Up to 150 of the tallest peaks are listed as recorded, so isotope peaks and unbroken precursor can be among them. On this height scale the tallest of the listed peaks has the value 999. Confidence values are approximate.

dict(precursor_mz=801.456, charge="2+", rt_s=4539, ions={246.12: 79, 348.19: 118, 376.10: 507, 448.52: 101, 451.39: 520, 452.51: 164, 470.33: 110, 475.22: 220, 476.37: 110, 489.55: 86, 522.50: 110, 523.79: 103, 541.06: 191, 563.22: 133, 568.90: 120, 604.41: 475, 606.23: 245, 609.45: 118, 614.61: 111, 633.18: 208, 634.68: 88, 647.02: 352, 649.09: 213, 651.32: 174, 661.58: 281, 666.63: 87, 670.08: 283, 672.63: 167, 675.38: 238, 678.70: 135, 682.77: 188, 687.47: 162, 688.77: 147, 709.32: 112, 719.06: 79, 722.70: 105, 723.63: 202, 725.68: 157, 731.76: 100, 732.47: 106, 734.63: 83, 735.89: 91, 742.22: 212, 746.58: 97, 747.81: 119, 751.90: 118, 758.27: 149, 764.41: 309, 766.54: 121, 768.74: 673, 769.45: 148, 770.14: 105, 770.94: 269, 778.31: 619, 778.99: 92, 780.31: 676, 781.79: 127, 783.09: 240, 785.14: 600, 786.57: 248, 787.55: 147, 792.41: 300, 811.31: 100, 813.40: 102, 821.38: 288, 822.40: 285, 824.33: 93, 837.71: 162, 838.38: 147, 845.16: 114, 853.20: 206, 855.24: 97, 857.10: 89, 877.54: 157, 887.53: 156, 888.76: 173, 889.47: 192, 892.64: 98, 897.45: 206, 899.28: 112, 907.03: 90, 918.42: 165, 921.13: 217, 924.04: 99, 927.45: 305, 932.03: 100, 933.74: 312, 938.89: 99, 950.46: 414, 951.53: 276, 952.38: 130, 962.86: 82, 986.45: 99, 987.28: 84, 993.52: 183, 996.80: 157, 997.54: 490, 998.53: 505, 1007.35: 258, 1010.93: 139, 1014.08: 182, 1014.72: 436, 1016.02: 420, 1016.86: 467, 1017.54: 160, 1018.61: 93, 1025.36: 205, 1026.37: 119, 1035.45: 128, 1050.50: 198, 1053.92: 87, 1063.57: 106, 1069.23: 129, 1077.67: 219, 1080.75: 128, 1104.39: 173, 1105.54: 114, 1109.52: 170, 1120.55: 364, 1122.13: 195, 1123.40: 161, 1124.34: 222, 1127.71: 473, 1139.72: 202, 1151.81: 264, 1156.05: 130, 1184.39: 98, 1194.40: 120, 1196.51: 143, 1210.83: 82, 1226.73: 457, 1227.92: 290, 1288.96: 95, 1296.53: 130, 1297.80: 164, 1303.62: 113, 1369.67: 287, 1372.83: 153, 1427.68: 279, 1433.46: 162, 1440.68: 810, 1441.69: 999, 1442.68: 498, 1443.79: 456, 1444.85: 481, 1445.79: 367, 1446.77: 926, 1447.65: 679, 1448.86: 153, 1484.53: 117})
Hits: {"(tmtpro)-AVEAFET(fo)AK(tmtpro)": "90%"}
Mods: a TMTpro tag on the N-terminus, formylation on T7 and a TMTpro tag on K9; Matched intensity: 17%; Taxon: Mus musculus; Neutral mass: 1600.897 Da
Annotation: y4 780.31 | y1 451.39 | b1 376.10 | y6 998.53 | b3 604.41 | y7 1127.71 | y8 1226.73 | y5 927.45 | parent-H2O²⁺ 792.41 | y8+i 1227.92 | b4 675.38 | b2 475.22 | y3 651.32 | y1+i 452.51 | a1 348.19 | y2 522.50

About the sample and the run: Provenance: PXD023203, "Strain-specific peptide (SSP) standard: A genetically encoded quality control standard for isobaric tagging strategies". Taxonomy: Mus musculus. Sample conditions: material: liver; mixed channels: liver from 8 mouse strains (129S1/SvImJ, A/J, C57BL/6J, CAST/EiJ, NOD/ShiLtJ, NZO/HlLtJ, PWK/PhJ, WSB/EiJ). Enzyme: trypsin. Note that the data were acquired on Orbitrap Eclipse with CID fragmentation. MS2 resolution: low (0.5 m/z tolerance).